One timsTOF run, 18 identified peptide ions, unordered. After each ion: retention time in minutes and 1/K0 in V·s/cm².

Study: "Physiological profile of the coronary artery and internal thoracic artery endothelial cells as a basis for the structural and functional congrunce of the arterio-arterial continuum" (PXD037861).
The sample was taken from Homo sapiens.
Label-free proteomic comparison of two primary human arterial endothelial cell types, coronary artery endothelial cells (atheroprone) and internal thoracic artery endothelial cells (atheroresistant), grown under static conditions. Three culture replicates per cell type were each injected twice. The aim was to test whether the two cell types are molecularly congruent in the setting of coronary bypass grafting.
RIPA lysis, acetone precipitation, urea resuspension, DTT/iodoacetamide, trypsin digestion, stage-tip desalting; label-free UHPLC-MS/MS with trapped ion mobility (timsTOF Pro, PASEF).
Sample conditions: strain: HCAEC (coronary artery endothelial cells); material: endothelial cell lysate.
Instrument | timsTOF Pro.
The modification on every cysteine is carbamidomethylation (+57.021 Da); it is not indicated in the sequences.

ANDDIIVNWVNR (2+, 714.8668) RT 29.6 min; 1/K0 = 1.003
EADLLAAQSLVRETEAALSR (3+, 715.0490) RT 40.7 min; 1/K0 = 0.935
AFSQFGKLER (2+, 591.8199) RT 16.6 min; 1/K0 = 0.950
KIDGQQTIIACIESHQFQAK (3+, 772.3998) RT 27.8 min; 1/K0 = 1.058
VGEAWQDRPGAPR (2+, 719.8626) RT 12.6 min; 1/K0 = 1.013
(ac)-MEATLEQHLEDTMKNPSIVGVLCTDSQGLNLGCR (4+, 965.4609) RT 44.1 min; 1/K0 = 1.180
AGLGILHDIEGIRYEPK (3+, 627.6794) RT 29.9 min; 1/K0 = 0.865
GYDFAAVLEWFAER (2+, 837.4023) RT 47.0 min; 1/K0 = 1.168
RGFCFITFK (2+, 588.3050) RT 27.0 min; 1/K0 = 0.890
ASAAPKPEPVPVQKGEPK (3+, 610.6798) RT 9.7 min; 1/K0 = 0.946
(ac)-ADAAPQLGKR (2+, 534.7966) RT 12.0 min; 1/K0 = 0.914
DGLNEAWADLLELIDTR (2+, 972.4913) RT 47.4 min; 1/K0 = 1.194
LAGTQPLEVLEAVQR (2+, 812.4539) RT 33.3 min; 1/K0 = 1.082
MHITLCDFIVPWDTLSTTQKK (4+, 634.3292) RT 39.2 min; 1/K0 = 0.920
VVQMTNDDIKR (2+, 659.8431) RT 10.2 min; 1/K0 = 0.994
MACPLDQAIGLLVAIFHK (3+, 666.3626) RT 47.4 min; 1/K0 = 0.959
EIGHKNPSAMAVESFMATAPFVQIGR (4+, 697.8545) RT 36.7 min; 1/K0 = 1.015
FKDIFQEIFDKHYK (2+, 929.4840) RT 30.8 min; 1/K0 = 1.152